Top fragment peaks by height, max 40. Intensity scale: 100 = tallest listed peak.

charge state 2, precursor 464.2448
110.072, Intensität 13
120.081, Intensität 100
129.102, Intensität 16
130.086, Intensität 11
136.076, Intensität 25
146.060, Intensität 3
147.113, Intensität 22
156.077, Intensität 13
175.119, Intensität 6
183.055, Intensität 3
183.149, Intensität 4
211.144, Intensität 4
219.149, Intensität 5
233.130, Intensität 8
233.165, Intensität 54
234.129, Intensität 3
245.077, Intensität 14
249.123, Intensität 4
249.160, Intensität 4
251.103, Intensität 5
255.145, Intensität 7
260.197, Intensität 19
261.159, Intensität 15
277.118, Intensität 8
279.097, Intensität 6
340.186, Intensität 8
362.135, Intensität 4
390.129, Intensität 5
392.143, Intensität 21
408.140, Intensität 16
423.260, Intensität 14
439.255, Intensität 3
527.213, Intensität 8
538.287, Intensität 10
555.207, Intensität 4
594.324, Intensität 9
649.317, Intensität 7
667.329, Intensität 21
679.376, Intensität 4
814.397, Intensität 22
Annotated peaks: 147.113: y1 +K; 260.197: y2 +L; 423.260: y3 +Y; 538.287: y4 +D; 667.329: y5 +E; 814.397: y6 +F; 261.159: b2 +LF; 129.102: y1-H2O; 130.086: y1-NH3; 649.317: y5-H2O; 233.165: a2; 245.077: internal ED; 249.123: internal FE-CO; 251.103: internal DY-CO; 277.118: internal FE; 279.097: internal DY; 390.129: internal EDY-H2O; 392.143: internal FED; 408.140: internal EDY; 555.207: internal FEDY; 120.081: F immonium; 136.076: Y immonium
Possible sequences:
1. LFEDYLK, probability 0.99
Modifications: none; Molecular formula: C45H66N8O13; Monoisotopic mass: 926.4749 Da; Error: +0.1 ppm; Share of listed intensity explained: 79%; Cleavages seen: 6 of 6; Measured neutral mass: 926.475 Da; Residues the ladder does not order: none

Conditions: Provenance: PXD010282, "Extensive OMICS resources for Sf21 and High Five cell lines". The study covers Spodoptera frugiperda and Trichoplusia ni. Sample conditions: strain: Sf21; material: cells; extract: tryptic peptides, high pH reversed-phase prefractionated; method: MaxQuant Andromeda peak list, HCD FTMS. The digestion used trypsin. Processing: isotope clusters collapsed and converted to charge 1; other peaks left as measured.